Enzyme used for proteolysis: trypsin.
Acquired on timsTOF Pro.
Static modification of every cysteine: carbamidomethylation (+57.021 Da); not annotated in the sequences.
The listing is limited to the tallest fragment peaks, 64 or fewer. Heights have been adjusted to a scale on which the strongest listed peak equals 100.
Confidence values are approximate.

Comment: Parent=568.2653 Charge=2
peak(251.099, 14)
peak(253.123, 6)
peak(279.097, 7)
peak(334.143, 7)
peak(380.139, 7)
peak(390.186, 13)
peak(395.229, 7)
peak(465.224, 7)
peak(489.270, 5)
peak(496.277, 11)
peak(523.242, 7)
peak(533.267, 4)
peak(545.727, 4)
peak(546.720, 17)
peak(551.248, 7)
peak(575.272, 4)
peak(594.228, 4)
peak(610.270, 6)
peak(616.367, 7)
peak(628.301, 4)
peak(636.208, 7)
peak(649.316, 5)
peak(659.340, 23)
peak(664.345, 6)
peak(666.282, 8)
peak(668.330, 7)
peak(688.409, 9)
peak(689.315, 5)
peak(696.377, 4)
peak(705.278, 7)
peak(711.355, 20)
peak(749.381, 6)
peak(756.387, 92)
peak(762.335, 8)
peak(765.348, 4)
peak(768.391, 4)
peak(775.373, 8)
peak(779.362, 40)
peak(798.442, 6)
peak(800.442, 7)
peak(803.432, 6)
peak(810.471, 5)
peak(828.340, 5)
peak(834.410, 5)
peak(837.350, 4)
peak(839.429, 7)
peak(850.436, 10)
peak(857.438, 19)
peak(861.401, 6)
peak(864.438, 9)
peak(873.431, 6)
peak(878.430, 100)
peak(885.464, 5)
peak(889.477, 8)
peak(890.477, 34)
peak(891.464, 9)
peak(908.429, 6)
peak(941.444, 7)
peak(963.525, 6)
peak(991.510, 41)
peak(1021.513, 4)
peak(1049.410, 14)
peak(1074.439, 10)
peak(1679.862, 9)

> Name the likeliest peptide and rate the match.
DYTPYTFTK
Match confidence: secure

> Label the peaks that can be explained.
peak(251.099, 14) [a2+]
peak(253.123, 6) [n/a]
peak(279.097, 7) [b2+]
peak(334.143, 7) [n/a]
peak(380.139, 7) [b3+]
peak(390.186, 13) [n/a]
peak(395.229, 7) [y3+]
peak(465.224, 7) [n/a]
peak(489.270, 5) [n/a]
peak(496.277, 11) [y4+]
peak(523.242, 7) [n/a]
peak(533.267, 4) [n/a]
peak(545.727, 4) [n/a]
peak(546.720, 17) [n/a]
peak(551.248, 7) [n/a]
peak(575.272, 4) [n/a]
peak(594.228, 4) [n/a]
peak(610.270, 6) [n/a]
peak(616.367, 7) [n/a]
peak(628.301, 4) [n/a]
peak(636.208, 7) [n/a]
peak(649.316, 5) [n/a]
peak(659.340, 23) [y5+]
peak(664.345, 6) [n/a]
peak(666.282, 8) [n/a]
peak(668.330, 7) [n/a]
peak(688.409, 9) [n/a]
peak(689.315, 5) [n/a]
peak(696.377, 4) [n/a]
peak(705.278, 7) [n/a]
peak(711.355, 20) [n/a]
peak(749.381, 6) [n/a]
peak(756.387, 92) [y6+]
peak(762.335, 8) [n/a]
peak(765.348, 4) [n/a]
peak(768.391, 4) [n/a]
peak(775.373, 8) [n/a]
peak(779.362, 40) [n/a]
peak(798.442, 6) [n/a]
peak(800.442, 7) [n/a]
peak(803.432, 6) [n/a]
peak(810.471, 5) [n/a]
peak(828.340, 5) [n/a]
peak(834.410, 5) [n/a]
peak(837.350, 4) [n/a]
peak(839.429, 7) [y7-H2O+]
peak(850.436, 10) [n/a]
peak(857.438, 19) [y7+]
peak(861.401, 6) [n/a]
peak(864.438, 9) [n/a]
peak(873.431, 6) [n/a]
peak(878.430, 100) [n/a]
peak(885.464, 5) [n/a]
peak(889.477, 8) [n/a]
peak(890.477, 34) [n/a]
peak(891.464, 9) [n/a]
peak(908.429, 6) [n/a]
peak(941.444, 7) [n/a]
peak(963.525, 6) [n/a]
peak(991.510, 41) [n/a]
peak(1021.513, 4) [n/a]
peak(1049.410, 14) [n/a]
peak(1074.439, 10) [n/a]
peak(1679.862, 9) [n/a]